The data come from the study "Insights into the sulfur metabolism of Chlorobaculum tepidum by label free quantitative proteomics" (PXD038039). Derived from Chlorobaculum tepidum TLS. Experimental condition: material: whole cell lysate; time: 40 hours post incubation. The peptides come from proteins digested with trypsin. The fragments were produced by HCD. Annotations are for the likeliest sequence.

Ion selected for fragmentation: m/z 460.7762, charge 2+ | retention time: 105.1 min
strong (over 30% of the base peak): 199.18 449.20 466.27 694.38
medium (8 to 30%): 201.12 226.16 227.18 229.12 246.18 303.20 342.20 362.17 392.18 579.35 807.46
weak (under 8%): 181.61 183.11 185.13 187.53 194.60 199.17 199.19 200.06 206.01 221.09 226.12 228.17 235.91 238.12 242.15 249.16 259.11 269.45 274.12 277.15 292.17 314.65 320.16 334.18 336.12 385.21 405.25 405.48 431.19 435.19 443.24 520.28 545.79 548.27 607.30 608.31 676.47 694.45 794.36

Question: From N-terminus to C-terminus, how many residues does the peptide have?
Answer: The peptide is 8 residues long.

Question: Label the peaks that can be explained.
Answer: 199.18 -> a2; 201.12 -> internal-ID-CO; 221.09 -> internal-YG; 227.18 -> b2; 228.17 -> y2-H2O; 229.12 -> internal-ID; 246.18 -> y2; 249.16 -> internal-IY-CO; 277.15 -> internal-IY; 303.20 -> y3; 320.16 -> internal-YGV; 334.18 -> internal-IYG; 342.20 -> b3; 392.18 -> internal-DIY; 449.20 -> internal-DIYG; 466.27 -> y4; 579.35 -> y5; 694.38 -> y6; 807.46 -> y7

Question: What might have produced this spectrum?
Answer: LIDIYGVK
Match confidence: almost certain, 99%

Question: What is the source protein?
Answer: Translocation and assembly module TamB C-terminal domain-containing protein (CT0208, Q8KFW2), residues 1253 to 1260.

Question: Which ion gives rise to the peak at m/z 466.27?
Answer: The signal at m/z 466.27 is annotated y4: the last 4 residues (YGVK), charge 1+.

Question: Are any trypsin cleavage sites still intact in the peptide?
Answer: No.